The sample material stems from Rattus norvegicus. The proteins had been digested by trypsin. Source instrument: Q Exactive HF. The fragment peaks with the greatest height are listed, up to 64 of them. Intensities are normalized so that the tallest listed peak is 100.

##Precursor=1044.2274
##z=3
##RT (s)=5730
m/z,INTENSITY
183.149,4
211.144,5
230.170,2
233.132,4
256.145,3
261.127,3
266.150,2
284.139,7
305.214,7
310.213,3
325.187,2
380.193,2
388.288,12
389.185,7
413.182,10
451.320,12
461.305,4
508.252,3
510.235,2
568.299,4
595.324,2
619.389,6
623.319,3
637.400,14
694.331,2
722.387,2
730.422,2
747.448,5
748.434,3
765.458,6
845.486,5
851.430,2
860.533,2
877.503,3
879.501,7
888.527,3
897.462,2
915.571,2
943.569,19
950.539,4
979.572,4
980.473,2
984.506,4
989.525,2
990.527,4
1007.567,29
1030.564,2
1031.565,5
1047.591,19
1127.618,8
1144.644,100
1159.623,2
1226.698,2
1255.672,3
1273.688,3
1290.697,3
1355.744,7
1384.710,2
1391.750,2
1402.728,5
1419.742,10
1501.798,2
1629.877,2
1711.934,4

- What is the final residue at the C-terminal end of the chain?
  Residue: lysine (K).

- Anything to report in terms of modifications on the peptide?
  Reportable modification: yes; oxidation on M1, a TMTpro tag on K5 and a TMTpro tag on K20.

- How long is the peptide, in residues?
  Length: 20 residues.

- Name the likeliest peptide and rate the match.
  M[Oxidation]LQWK[TMTpro]PWEPLVEEPPANQWK[TMTpro], very high

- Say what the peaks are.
  183.149: int(PL-CO), 211.144: int(PL), 233.132: a2, 256.145: int(PW-CO), 261.127: b2, 266.150: int(PPA), 284.139: int(PW), 305.214: intact tag, 310.213: int(PLV), 325.187: b3-CH4SO, 380.193: int(PPAN), 389.185: b3, 413.182: int(PWE), 451.320: y1, 508.252: int(PPANQ), 510.235: int(PWEP), 568.299: int(PLVEE), 619.389: y2-H2O, 623.319: int(PWEPL), 637.400: y2, 694.331: int(PPANQW), 722.387: int(PWEPLV), 747.448: y3-H2O, 748.434: y3-NH3, 765.458: y3, 845.486: int(K[TMTpro]PWE), 860.533: int(LQWK[TMTpro]), 879.501: y4, 943.569: b5-CH4SO, 950.539: y5, 979.572: a5, 1007.567: b5, 1030.564: y6-NH3, 1047.591: y6, 1127.618: y7-NH3, 1144.644: y7, 1226.698: b7-CH4SO, 1255.672: y8-H2O, 1273.688: y8, 1290.697: b7, 1355.744: b8-CH4SO, 1384.710: y9-H2O, 1391.750: a8, 1402.728: y9, 1419.742: b8, 1501.798: y10, 1629.877: b10, 1711.934: y12

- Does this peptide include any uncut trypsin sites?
  No site was missed.

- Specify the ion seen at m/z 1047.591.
  m/z 1047.591 is identified as y6, representing the last 6 residues (PANQWK), charge 1+.

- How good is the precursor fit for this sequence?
  Calculated m/z 1044.2275 implies an error of -0.1 ppm.

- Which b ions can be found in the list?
  b2, b3, b5, b7, b8 and b10.